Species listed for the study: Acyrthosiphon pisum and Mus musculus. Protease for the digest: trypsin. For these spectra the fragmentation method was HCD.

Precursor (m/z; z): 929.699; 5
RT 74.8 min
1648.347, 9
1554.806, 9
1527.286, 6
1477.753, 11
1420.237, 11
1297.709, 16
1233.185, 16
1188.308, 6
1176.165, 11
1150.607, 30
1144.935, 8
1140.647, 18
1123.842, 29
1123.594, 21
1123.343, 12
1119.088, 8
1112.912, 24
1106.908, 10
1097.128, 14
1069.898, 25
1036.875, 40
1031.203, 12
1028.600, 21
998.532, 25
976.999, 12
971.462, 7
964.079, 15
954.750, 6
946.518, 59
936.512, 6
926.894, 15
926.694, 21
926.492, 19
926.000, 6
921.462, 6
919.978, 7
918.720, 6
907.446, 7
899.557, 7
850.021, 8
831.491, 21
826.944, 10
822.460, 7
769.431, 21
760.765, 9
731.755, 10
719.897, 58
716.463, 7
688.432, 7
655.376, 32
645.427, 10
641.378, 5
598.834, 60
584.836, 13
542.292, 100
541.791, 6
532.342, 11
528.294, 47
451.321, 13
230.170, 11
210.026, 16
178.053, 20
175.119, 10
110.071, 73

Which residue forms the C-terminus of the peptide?
That is arginine (R).

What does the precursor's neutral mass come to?
It comes to 4643.459 Da, via (m/z − 1.00728) × 5.

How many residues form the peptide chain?
Peptide length = 35 residues.

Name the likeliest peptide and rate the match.
(+304.21)-AGVLADDHLIEVNGENVENASHEEVVEK(+304.21)VTK(+304.21)SGSR, probability 0.99

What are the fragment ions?
m/z 175.119: y1
m/z 850.021: y10^2
m/z 899.557: y11^2
m/z 964.079: y12^2
m/z 1028.600: y13^2
m/z 1097.128: y14^2
m/z 731.755: y14^3
m/z 1140.647: y15^2
m/z 760.765: y15^3
m/z 1176.165: y16^2
m/z 1233.185: y17^2
m/z 822.460: y17^3
m/z 1297.709: y18^2
m/z 936.512: y20^3
m/z 998.532: y22^3
m/z 532.342: b3
m/z 645.427: b4
m/z 716.463: b5
m/z 831.491: b6
m/z 946.518: b7
m/z 542.292: b8^2
m/z 598.834: b9^2
m/z 655.376: b10^2
m/z 719.897: b11^2
m/z 769.431: b12^2
m/z 110.071: H immonium

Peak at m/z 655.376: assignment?
m/z 655.376 corresponds to b10^2, i.e. the first 10 residues (AGVLADDHLI), charge 2+.